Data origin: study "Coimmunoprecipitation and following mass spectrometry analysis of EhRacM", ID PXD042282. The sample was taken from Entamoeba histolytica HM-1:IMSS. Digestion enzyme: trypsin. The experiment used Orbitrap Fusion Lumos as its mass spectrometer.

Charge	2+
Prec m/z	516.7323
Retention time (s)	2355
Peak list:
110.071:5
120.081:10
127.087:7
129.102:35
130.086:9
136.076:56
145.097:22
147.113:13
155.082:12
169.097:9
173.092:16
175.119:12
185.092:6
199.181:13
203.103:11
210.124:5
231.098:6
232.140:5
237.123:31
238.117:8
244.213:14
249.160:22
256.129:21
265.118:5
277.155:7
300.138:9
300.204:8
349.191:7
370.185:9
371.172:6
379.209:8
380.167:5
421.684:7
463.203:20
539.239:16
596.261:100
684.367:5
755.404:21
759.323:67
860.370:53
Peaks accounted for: 175.119 y1; 232.140 y2; 379.209 y3; 539.239 y4; 596.261 y5; 759.323 y6; 380.167 y6(2+); 860.370 y7; 173.092 b2; 421.684 y7-H2O(2+); 155.082 b2-H2O; 256.129 b3-H2O; 145.097 a2; 185.092 TT-H2O internal; 203.103 TT internal; 237.123 TY-CO internal; 265.118 TY internal; 120.081 imm(F); 136.076 imm(Y)
Candidate: ATTYGC[+57.0215]FGR
Certainty: near certain
PTMs: carbamidomethylation on C6 | Molecular formula: C44H65N13O14S | Monoisotopic mass: 1031.4495 Da | Mass error: +0.6 ppm | Backbone bonds with an ion: 7 of 8 | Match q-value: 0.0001 | Measured neutral mass: 1031.450 Da | Order taken from the database: A1-T2